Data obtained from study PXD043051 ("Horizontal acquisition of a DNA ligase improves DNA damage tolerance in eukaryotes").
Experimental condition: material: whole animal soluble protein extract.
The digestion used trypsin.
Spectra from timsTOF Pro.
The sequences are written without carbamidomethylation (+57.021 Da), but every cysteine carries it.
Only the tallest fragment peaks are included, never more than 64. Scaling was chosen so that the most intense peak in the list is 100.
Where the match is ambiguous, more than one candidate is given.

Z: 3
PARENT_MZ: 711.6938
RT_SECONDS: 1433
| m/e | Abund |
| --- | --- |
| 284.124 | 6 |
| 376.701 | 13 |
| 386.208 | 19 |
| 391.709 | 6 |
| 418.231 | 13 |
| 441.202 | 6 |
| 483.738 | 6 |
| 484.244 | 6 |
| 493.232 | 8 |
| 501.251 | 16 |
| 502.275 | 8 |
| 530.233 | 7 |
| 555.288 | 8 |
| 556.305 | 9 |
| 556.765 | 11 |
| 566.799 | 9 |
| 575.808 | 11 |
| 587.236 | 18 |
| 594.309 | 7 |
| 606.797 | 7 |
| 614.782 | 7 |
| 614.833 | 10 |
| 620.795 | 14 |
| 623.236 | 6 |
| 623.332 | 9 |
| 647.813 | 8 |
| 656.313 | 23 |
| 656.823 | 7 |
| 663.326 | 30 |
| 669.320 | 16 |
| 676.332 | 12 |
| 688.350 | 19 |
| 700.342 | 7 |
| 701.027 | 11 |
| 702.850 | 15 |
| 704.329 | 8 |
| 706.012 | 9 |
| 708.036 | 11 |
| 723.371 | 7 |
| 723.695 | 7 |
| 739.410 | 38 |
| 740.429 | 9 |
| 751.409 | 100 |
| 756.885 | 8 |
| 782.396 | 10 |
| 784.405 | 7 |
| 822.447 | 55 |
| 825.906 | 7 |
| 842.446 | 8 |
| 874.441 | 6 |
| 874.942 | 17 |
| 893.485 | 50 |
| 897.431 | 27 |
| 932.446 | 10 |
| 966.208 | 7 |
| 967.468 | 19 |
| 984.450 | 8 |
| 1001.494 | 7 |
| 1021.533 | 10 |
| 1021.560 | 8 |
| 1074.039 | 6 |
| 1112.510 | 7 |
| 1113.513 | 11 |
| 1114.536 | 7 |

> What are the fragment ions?
- int. ADP, 284.124
- b4, 386.208
- b8^2, 391.709
- y4, 418.231
- y10-H2O^2, 502.275
- y5, 555.288
- b11^2, 556.765
- b12^2, 620.795
- b13^2, 656.313
- b7, 669.320
- y13^2, 676.332
- precursor-NH3^3, 706.012
- y7, 751.409
- b8, 782.396
- y8, 822.447
- y16^2, 825.906
- y17^2, 874.441
- y9, 893.485
- b9, 897.431
- y19^2, 967.468
- y10, 1021.533
- b11, 1112.510

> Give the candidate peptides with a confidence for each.
AKADPDALDNTQAAPVHEAAK
Posterior probability: 0.99

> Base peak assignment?
At m/z 751.409: y7, corresponding to the last 7 residues (PVHEAAK), charge 1+.

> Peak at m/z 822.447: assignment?
m/z 822.447: y8, the last 8 residues (APVHEAAK), charge 1+.

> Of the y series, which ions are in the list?
y4, y5, y7, y8, y9, y10, y13, y16, y17 and y19.